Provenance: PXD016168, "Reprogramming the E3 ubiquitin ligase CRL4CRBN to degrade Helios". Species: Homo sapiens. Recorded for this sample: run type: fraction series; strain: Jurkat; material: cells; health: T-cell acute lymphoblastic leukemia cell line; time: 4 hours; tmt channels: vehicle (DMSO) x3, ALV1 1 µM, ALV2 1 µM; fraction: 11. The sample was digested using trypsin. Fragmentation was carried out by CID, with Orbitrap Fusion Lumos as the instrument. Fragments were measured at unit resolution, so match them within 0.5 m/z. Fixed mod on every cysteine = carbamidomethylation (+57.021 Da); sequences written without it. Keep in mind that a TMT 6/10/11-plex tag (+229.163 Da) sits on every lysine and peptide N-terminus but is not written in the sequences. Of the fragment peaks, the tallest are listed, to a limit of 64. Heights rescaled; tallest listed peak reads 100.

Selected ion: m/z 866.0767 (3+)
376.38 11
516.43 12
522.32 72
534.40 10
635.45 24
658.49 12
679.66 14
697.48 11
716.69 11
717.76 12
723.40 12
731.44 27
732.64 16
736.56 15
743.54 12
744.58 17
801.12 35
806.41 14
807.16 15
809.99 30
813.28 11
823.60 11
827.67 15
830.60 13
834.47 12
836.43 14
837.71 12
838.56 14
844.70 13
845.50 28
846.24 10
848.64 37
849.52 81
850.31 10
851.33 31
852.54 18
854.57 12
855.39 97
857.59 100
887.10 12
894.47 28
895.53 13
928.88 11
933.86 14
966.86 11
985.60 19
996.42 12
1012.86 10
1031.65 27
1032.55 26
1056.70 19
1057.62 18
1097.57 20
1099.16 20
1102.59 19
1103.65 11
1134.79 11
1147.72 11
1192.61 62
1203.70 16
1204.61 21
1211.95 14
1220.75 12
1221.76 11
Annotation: y(6) (731.44), y(7) (894.47), y(8) (1031.65), y(8)++ (516.43), y(9) (1102.59), y(11)++ (697.48), y(13)++ (806.41), b(4) (723.40), b(6) (985.60), b(7) (1056.70), b(8) (1203.70), b(18)++ (1211.95), y(7) iso1 (895.53), y(9) iso1 (1103.65)
Candidate sequences:
1. TMFNFDAFYQAHYGEQLER, 0.99
Matched intensity: 18%; Bond coverage: 9 of 18; Protein's organism: Homo sapiens